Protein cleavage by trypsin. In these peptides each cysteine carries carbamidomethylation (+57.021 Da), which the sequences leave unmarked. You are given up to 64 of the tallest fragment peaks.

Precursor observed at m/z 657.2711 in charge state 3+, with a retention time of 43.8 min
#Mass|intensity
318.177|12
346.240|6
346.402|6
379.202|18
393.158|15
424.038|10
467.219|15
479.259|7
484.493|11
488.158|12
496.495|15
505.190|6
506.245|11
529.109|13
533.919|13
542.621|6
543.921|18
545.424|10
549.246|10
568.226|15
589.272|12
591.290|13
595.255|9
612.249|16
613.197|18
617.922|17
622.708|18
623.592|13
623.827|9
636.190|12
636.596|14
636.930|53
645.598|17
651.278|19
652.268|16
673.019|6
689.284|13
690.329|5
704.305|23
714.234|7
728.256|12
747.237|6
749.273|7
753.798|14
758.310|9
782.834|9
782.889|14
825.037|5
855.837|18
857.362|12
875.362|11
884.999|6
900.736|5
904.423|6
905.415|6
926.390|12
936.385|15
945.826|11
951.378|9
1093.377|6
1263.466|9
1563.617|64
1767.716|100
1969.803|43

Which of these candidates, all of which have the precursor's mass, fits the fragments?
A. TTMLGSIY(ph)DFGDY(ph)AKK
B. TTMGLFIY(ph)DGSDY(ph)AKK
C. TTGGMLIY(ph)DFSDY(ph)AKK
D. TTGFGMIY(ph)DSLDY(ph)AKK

Choice D, TTGFGMIY(ph)DSLDY(ph)AKK. Matches (b and y ions) = 5 for A, 4 for B, 5 for C and 10 for D.

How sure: confident, 99%
Ion assignments: 346.240 -> y3 +AKK | 589.272 -> y4 +Y(ph) | 704.305 -> y5 +D | 904.423 -> y7 +SL | 753.798 -> y11(2+) | 1563.617 -> y12 +G | 855.837 -> y13(2+) +F | 1767.716 -> y14 +G | 623.592 -> y15(3+) +T | 595.255 -> b6 | 951.378 -> b8 +IY(ph) | 875.362 -> y14-H2O(2+) | 690.329 -> b7-H2O | 651.278 -> precursor-H2O(3+) | 1969.803 -> precursor | 393.158 -> internal GFGM | 488.158 -> internal MIY(ph)